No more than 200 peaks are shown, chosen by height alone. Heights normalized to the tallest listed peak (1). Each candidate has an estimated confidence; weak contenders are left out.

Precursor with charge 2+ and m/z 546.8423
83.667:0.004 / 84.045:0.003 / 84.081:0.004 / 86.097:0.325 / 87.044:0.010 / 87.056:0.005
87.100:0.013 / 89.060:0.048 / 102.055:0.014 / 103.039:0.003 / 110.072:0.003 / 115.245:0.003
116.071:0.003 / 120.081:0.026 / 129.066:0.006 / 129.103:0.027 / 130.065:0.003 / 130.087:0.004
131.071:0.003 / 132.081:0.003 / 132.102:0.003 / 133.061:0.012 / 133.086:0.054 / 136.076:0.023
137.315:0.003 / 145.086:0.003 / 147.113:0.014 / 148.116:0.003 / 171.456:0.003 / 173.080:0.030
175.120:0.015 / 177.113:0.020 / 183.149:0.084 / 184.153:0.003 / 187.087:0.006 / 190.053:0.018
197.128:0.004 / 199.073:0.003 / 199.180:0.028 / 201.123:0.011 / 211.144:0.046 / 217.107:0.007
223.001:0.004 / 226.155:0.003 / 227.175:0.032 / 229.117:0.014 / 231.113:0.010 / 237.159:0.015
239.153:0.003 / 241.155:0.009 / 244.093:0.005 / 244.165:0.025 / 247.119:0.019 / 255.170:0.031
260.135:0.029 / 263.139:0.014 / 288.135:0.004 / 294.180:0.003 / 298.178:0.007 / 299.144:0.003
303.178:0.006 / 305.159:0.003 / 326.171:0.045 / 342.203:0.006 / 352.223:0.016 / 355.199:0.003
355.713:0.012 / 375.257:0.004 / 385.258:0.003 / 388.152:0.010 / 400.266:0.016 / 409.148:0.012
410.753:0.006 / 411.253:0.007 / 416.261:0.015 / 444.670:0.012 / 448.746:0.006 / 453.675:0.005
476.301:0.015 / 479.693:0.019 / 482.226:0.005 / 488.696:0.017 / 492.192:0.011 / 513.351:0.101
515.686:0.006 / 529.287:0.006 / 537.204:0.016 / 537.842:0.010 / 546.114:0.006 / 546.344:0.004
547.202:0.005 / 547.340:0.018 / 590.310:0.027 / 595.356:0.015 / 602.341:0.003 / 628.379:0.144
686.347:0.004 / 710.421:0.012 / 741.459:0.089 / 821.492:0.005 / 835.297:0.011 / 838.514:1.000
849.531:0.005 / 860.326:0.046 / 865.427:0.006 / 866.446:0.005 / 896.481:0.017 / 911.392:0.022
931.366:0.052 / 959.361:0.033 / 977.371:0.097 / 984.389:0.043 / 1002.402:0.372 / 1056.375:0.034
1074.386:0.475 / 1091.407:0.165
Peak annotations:
147.113 y(1)
244.165 y(2)
400.266 y(3)
513.351 y(4)
628.379 y(5)
741.459 y(6)
838.514 y(7)
476.301 y(8)++
255.170 b(2)
352.223 b(3)
129.103 y(1)-H2O
130.087 y(1)-NH3
226.155 y(2)-H2O
821.492 y(7)-NH3
410.753 y(7)-H2O++
237.159 b(2)-H2O
416.261 b(7)-H2O++
227.175 a(2)
537.842 precursor-H2O++
183.149 int. LP-CO
201.123 int. LD-CO
211.144 int. LP
229.117 int. LD
326.171 int. PLD
342.203 int. LDL
595.356 int. PLDLR
84.081 imm K-NH3
86.097 imm L/I
87.100 imm L/I isotope
148.116 y(1) isotope
184.153 int. LP-CO isotope
Suggested sequence: [Formyl]-LLPLDLRPK
Estimated confidence: 85%
Alternatives: none
PTMs: formylation on the N-terminus | Theoretical neutral mass: 1091.6703 Da | Share of listed intensity explained: 50% | Backbone bonds with an ion: 8 of 8 | Neutral mass: 1091.670 Da

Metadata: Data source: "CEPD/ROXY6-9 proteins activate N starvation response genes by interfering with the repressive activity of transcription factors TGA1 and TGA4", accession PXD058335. Sample species: Arabidopsis thaliana. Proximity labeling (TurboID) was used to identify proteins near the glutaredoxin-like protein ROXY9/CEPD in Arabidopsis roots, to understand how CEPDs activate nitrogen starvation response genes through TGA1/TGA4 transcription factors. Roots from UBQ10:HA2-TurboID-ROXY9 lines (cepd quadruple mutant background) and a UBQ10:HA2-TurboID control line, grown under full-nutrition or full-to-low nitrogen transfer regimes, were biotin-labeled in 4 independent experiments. Peptides were produced with trypsin as the protease. The measurements were made on Q Exactive HF. Fragment peaks have been charge-reduced to 1+ wherever their charge could be determined.